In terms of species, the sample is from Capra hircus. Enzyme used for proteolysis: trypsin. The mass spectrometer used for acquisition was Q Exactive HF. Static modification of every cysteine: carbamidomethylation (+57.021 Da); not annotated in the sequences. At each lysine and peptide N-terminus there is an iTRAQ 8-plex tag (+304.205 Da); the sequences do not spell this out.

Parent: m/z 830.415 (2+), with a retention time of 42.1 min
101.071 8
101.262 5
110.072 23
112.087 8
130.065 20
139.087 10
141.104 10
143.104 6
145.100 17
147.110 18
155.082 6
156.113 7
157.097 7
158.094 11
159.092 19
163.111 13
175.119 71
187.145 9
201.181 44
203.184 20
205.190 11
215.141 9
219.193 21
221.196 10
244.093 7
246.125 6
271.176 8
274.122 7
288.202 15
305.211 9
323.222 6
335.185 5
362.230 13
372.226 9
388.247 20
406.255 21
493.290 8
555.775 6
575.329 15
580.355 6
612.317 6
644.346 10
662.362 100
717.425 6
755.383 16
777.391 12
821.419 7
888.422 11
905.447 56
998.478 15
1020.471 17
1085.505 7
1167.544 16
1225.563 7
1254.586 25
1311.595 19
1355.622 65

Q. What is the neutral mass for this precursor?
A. With 1.00728 as the proton mass, (m/z − 1.00728) × 2 = 1658.815 Da.

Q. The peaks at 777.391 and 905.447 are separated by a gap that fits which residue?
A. A gap of 128.056 fits glutamine (Q), residue mass 128.059.

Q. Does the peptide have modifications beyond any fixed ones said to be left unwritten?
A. No, there is none to report.

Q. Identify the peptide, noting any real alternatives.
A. TSFDQDSWTLR 0.99

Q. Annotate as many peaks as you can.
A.
175.12	y1
288.20	y2
575.33	y4
662.36	y5
777.39	y6
905.45	y7
1020.47	y8
1167.54	y9
1254.59	y10
406.26	b1
493.29	b2
755.38	b4
998.48	b6
1085.51	b7
158.09	y1-NH3
271.18	y2-NH3
372.23	y3-NH3
644.35	y5-H2O
888.42	y7-NH3
1355.62	b9-NH3
821.42	precursor-H2O^2
187.15	TL-CO internal
215.14	TL internal
244.09	DQ internal
101.07	imm(Q)
112.09	imm(R-NH3)
159.09	imm(W)
305.21	whole tag

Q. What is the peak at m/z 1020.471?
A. m/z 1020.471 corresponds to y8, i.e. the last 8 residues (DQDSWTLR), charge 1+.

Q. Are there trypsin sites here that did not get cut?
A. None present.

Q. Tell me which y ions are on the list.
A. y1, y2, y4, y5, y6, y7, y8, y9 and y10.